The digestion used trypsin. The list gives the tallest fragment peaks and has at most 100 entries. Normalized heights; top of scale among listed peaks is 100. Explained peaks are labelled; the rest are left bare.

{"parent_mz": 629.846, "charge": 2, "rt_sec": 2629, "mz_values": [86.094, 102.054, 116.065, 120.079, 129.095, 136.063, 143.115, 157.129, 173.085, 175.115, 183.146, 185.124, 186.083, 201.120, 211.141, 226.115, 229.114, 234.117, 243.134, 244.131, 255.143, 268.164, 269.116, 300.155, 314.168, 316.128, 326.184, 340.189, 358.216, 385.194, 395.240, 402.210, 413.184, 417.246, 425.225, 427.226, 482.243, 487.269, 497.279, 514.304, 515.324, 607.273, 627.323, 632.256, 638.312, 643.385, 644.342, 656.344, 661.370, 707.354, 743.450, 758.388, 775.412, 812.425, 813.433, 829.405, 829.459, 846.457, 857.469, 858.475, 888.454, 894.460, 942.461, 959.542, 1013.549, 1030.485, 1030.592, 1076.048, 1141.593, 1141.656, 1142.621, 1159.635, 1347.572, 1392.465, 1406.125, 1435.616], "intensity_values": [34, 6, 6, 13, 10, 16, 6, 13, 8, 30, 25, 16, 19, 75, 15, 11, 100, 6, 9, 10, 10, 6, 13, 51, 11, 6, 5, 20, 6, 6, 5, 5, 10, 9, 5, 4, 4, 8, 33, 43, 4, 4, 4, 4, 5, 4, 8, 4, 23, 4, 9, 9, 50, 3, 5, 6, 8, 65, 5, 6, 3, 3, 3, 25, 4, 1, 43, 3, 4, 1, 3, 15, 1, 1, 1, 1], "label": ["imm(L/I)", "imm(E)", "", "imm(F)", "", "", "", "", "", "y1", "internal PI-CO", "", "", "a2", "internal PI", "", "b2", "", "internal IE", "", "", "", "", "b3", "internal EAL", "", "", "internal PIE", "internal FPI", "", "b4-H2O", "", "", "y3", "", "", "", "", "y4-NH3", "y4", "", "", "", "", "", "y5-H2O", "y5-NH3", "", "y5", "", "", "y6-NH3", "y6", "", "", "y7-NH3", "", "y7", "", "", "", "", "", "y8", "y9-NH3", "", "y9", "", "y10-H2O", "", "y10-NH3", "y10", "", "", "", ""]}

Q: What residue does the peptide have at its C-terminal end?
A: Arginine, symbol R.

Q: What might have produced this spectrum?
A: VEALANFPIER
P(correct): 99%